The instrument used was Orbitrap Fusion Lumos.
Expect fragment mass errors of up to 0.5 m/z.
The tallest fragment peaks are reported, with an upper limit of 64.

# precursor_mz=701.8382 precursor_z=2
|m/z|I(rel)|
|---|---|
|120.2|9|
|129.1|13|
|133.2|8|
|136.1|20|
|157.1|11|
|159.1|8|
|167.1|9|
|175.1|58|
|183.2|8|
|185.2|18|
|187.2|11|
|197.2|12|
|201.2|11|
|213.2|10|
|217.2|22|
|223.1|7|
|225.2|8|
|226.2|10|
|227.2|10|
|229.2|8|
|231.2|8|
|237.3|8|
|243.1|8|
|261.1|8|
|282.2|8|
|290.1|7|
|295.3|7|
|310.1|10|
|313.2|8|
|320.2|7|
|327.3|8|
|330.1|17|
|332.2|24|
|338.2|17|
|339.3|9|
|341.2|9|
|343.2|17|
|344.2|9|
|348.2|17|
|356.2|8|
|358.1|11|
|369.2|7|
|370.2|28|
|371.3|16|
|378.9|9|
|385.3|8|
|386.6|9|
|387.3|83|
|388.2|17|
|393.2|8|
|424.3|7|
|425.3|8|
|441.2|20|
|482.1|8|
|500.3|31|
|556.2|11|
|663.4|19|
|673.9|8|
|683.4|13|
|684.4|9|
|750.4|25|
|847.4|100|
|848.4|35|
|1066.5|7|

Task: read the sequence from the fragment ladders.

Precursor m/z 701.8382 at 2+ works out to 1401.662 Da neutral mass.

y series, read from the C-terminus, starting from water plus a proton (19.018):
y1 175.1: +156.1 = R
y2 290.1: +115.0 = D
y3 387.3: +97.2 = P
y4 500.3: +113.0 = L/I
y5 663.4: +163.1 = Y
y6 750.4: +87.0 = S
y7 847.4: +97.0 = P
Difference between MH+ and the last y ion: 555.3 = a stretch that the mass alone does not identify

From the N-terminus, the b series, with one proton (1.007) as its origin:
b2 225.2: +224.2 = perhaps H + S (order unknown)
b3 338.2: +113.0 = L/I
b4 441.2: +103.0 = C
b5 556.2: +115.0 = D

These steps get as far as <224.2>LCDPSYLPDR, leaving the gaps open. Read L as L or I.

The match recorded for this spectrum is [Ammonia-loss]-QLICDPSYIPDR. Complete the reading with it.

224.2: [Ammonia-loss]-QL, 224.116 by calculation
Calculated mass 1401.660 Da; observed 1401.662 Da.

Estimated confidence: 99%
Identified fragments:
ion	m/z
y1	175.1
y2	290.1
y3	387.3
y4	500.3
y5	663.4
y6	750.4
y7	847.4
b2	225.2
b3	338.2
b4	441.2
b5	556.2
y1-H2O	157.1
y3-H2O	369.2
y3-NH3	370.2
b3-H2O	320.2
a2	197.2
imm. Y	136.1
y3 M+1	388.2
y7 M+1	848.4